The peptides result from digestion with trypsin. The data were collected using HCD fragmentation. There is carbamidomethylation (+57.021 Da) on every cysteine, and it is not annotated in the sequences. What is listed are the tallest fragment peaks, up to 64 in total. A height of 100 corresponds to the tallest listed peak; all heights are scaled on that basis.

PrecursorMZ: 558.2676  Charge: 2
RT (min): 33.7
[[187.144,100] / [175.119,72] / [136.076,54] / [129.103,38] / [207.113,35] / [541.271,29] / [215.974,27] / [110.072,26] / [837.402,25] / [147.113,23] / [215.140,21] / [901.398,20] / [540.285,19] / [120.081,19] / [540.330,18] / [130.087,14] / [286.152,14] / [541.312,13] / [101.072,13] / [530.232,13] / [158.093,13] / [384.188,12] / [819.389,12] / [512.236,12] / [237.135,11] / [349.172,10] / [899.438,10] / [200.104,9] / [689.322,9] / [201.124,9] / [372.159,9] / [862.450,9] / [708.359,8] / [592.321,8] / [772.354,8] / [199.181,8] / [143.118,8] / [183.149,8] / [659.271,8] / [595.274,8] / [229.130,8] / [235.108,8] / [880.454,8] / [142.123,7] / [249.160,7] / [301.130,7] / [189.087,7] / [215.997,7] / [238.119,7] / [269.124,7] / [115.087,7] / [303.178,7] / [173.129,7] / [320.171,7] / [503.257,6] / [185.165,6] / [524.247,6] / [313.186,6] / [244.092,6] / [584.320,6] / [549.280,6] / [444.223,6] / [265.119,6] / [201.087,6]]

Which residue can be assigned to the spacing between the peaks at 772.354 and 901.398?
The step is 129.044; glutamate (E) has residue mass 129.043 and matches it.

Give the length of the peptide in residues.
The peptide has 9 residues.

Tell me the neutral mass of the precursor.
(m/z − 1.00728) × 2 = 1114.521 Da.

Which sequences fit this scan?
TIELM(ox)YSDK [0.99]

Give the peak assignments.
187.14 is a2, 136.08 is imm(Y), 129.10 is y1-H2O, 837.40 is y7-CH4SO, 147.11 is y1, 215.14 is b2, 901.40 is y7, 130.09 is y1-NH3, 512.24 is y4, 349.17 is y3, 708.36 is y6-CH4SO, 772.35 is y6, 659.27 is y5, 595.27 is y5-CH4SO, 503.26 is internal IELM(ox)

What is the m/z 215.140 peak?
It is b2 at m/z 215.140: the first 2 residues (TI), charge 1+.

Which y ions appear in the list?
y1, y3, y4, y5, y6 and y7.

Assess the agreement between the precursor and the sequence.
Calc. m/z 558.2681, error -0.9 ppm.